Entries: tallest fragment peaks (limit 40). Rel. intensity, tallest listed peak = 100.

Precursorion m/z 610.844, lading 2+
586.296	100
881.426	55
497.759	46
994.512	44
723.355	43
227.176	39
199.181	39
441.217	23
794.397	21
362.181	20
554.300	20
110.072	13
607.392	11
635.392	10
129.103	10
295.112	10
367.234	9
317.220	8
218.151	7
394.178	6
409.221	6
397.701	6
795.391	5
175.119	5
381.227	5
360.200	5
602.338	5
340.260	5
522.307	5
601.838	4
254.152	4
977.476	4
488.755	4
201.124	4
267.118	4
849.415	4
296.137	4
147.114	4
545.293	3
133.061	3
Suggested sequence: LLLSAHPENAR
Est. probability: 99%
Modified residues: none; Calculated mass: 1219.6673 Da; Bond coverage: 8 of 10; Protein: Rqc2 homolog RqcH (rqcH, A0A1M6BR34); Location: 48-58; Precursor neutral mass: 1219.673 Da
Fragment matches:
* 586.30 = y5
* 881.43 = y8
* 497.76 = y9(2+)
* 994.51 = y9
* 723.36 = y6
* 227.18 = b2
* 199.18 = a2
* 441.22 = y8(2+)
* 794.40 = y7
* 362.18 = y6(2+)
* 554.30 = y10(2+)
* 110.07 = imm. H
* 607.39 = a6
* 635.39 = b6
* 409.22 = internal LSAH
* 397.70 = y7(2+)
* 175.12 = y1
* 360.20 = y3
* 602.34 = precursor-18(2+) iso1
* 340.26 = b3
* 601.84 = precursor-18(2+)
* 977.48 = y9-17
* 488.76 = y9-18(2+)
* 201.12 = internal LS
* 296.14 = internal SAH
* 545.29 = y10-18(2+)

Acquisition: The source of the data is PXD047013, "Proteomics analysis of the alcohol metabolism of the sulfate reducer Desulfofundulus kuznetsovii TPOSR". Sample origin: Desulfofundulus sp. TPOSR. Conditions of this sample: strain: TPOSR (DSM 110707); genome: GCF_011393055.1; material: cells; treatment: lactate (20 mM) as electron donor; time: mid-exponential phase. Protein digestion was performed with trypsin. Which instrument and fragmentation? Orbitrap Exploris 480 and HCD.